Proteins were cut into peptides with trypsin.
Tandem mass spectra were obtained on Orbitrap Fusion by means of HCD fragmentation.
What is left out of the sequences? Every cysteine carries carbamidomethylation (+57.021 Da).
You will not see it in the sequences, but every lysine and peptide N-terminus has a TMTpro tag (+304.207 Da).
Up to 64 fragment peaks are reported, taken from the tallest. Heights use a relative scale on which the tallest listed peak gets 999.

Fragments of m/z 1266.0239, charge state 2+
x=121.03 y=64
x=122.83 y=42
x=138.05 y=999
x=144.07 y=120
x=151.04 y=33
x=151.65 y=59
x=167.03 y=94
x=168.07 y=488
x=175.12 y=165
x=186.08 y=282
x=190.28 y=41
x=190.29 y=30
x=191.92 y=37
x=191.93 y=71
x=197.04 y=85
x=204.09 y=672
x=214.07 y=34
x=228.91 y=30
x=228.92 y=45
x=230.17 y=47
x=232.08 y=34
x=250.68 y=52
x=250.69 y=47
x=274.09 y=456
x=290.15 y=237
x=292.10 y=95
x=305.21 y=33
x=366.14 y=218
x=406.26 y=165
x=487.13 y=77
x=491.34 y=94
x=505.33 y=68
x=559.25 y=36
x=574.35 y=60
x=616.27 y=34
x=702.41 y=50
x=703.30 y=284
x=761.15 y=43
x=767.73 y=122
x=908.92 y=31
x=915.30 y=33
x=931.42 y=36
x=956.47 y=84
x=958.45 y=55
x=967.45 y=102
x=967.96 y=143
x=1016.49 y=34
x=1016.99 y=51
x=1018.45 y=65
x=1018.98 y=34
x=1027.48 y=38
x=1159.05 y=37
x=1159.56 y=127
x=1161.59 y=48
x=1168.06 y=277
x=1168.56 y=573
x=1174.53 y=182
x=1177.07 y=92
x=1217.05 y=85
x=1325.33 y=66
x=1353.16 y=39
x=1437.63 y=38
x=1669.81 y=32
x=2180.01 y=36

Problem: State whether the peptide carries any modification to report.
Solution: Yep: phosphorylation on S3 and phosphorylation on S6.

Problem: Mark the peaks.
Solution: y1 = 175.12; y2 = 290.15; y5 = 559.25; y6 = 616.27; y7 = 703.30; y9 = 931.42; y10 = 1018.45; y12 = 1174.53; b1 = 406.26; b2 = 505.33; b3-H3PO4 = 574.35; b4-H3PO4 = 702.41; precursor-H3PO4^2 = 1217.05; intact tag = 305.21

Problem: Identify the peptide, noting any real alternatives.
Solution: TVS[+79.9663]QQS[+79.9663]FDGVSLDSGGPDDR
Posterior probability: 0.90

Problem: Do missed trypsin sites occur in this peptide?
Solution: No.